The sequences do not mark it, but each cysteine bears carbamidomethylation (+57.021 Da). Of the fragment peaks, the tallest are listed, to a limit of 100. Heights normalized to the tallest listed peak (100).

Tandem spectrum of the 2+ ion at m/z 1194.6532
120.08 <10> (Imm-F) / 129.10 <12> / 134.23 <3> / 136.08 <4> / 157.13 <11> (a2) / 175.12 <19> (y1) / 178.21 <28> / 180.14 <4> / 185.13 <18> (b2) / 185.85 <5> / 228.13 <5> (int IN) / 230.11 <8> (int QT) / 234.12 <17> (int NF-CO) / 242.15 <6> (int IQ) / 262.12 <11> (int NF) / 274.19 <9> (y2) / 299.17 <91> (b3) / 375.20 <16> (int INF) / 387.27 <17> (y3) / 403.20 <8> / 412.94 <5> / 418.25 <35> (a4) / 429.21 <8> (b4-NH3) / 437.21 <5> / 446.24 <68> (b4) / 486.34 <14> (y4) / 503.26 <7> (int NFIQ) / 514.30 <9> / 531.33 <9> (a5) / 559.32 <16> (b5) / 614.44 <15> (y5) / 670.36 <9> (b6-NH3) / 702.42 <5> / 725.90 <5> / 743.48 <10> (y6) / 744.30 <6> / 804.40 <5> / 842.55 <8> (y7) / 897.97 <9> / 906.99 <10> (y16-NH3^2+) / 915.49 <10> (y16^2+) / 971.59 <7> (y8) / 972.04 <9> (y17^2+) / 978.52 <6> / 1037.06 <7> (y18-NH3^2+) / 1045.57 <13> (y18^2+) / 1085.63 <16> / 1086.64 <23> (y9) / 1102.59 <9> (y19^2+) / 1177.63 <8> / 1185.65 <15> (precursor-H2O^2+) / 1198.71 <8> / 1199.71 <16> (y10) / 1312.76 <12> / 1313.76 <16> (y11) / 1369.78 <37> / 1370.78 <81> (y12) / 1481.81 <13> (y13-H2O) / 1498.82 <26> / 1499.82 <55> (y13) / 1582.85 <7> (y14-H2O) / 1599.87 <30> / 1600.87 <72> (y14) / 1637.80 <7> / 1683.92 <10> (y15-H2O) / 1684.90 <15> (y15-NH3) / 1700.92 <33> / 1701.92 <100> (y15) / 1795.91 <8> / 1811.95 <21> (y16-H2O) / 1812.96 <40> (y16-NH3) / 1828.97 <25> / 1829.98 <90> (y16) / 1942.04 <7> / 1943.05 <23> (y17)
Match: AINFIQTTEGNLN[Deamidated]EVEKVLVR
Chance of being right: 0.40
Next best: AINFIQTTEGN[Deamidated]LNEVEKVLVR - 0.35; AINFIQ[Deamidated]TTEGNLNEVEKVLVR - 0.10
The peaks do not settle the modification site.
Observed mass: 2387.292 Da

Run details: Sample species: Borreliella burgdorferi. Sample conditions: run type: fraction series; strain: B31-5A4; extract: total proteome, high pH reversed-phase fractionation; fraction: fraction 8.